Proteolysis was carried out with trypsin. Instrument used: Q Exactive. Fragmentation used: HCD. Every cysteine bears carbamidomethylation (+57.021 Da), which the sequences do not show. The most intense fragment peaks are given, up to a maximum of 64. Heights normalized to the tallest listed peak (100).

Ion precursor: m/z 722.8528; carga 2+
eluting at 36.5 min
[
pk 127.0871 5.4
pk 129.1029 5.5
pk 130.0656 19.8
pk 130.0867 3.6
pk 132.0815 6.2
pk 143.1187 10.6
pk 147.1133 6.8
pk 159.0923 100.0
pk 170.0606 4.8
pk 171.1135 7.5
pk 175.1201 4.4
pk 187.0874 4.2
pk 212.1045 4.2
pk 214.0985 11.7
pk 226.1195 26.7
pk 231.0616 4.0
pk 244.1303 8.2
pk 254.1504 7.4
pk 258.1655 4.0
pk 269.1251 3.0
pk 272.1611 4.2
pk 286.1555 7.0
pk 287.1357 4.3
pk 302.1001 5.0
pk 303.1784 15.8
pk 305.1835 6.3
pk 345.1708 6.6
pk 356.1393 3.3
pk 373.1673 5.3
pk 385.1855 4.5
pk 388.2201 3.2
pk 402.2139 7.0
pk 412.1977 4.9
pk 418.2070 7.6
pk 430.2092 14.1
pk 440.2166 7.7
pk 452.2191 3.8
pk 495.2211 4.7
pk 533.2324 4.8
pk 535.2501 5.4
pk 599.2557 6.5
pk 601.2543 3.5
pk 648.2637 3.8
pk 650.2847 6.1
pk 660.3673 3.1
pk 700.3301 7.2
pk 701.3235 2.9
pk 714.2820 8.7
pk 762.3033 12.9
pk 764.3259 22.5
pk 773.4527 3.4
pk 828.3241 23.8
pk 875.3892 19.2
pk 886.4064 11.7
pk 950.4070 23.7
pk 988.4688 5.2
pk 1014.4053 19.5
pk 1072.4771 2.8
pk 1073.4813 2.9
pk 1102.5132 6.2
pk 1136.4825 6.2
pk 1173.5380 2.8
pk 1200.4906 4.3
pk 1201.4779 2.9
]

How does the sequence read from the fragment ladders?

The neutral mass calculated from the precursor m/z 722.8528 and charge 2+ is 1443.691 Da.

y series, C-terminal residue first, counted from water plus a proton (19.018):
y1 175.1201: +156.1023 = R
y 303.1784: +128.0583 = a gap that could be Q, or A + G
y 418.2070: +115.0286 = maybe D
y 533.2324: +115.0254 = D
y 648.2637: +115.0313 = D
y 762.3033: +114.0396 = N
y 875.3892: +113.0859 = L/I
y 988.4688: +113.0796 = L/I
y 1102.5132: +114.0444 = N
Between the last y ion and the whole peptide (MH+): 342.19 = a gap that could be R + W

b series, N-terminal end first, starting from the mass of a proton (1.007):
b2 171.1135: +170.1062 = a gap that could be A + V, or G + L/I
b3 272.1611: +101.0476 = T

Joining the ladders at b 272.1611 and y 1102.5132: 71.03 = A

What the steps support is <gap 170.1062>TANLLNDD<gap 115.0286><gap 128.0583>R; they leave the rest open. L stands for leucine or isoleucine, which have the same mass.

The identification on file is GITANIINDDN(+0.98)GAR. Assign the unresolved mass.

The gap of 170.1062 is GI, calculated 170.106.
The gap of 115.0286 is N(+0.98), calculated 115.027.
The gap of 128.0583 is GA, calculated 128.059.
The whole peptide comes to 1443.695 Da, against 1443.691 measured.

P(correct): 99%
Fragment ions: 143.1187 a2+ | 171.1135 b2+ | 175.1201 y1+ | 254.1504 b3-H2O+ | 269.1251 int(TAN-H2O) | 272.1611 b3+ | 286.1555 y3-NH3+ | 287.1357 int(TAN) | 303.1784 y3+ | 418.2070 y4+ | 440.2166 b5-NH3+ | 533.2324 y5+ | 648.2637 y6+ | 762.3033 y7+ | 875.3892 y8+ | 988.4688 y9+ | 1102.5132 y10+